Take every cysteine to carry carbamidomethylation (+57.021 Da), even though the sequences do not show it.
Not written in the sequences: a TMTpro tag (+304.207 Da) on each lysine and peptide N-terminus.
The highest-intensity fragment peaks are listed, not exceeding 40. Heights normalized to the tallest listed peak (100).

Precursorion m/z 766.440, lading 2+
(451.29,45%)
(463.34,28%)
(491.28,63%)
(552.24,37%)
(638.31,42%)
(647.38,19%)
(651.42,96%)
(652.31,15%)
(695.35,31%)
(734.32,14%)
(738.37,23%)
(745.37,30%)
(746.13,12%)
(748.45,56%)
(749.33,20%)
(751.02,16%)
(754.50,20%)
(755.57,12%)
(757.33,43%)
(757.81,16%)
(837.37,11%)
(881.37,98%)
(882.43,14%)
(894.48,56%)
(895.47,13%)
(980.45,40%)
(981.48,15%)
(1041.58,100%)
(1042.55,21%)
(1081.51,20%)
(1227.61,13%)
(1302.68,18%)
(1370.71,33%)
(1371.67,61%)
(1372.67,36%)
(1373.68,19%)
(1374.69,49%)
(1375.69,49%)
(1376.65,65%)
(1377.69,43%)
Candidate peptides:
#1 DAM(ox)RSVTK, near certain
Molecular formula: C52[13C]14H116N14[15N]4O20S | Explained intensity: 54% | Protein match: Probable ATP-dependent RNA helicase DDX56 (DDX56, Q9NY93) | Location: 432-439 | Species: Homo sapiens | Precursor neutral mass: 1530.865 Da | Residues whose order the peaks leave open: D1-A2
Annotation: {"451.29": "y1", "552.24": "y2", "651.42": "y3", "738.37": "y4", "894.48": "y5", "1041.58": "y6", "491.28": "b2", "638.31": "b3", "881.37": "b5", "980.45": "b6", "1081.51": "b7", "463.34": "a2", "757.33": "p-H2O++", "652.31": "y3 isotope", "882.43": "b5 isotope", "895.47": "y5 isotope", "981.48": "b6 isotope", "1042.55": "y6 isotope"}

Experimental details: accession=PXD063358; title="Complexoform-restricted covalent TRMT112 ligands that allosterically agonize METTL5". Species sampled: Homo sapiens. Experimental condition: strain: Ramos; material: cells; extract: streptavidin enrichment of probe-labelled proteins (protein-directed ABPP); method: TMT multiplex, MS3, Orbitrap; multiplexed conditions: DMSO or competitors FWG-1A, FWG-1B, FWG-2A, FWG-2B (50 µM, 3 h) followed by alkyne probes FWG-3A, FWG-3B, FWG-4A, FWG-4B (10 µM, 1 h); fraction: 09. Enzyme used for proteolysis: trypsin. Peptide fragmentation: CID. The fragment scans are low resolution (about ±0.5 m/z).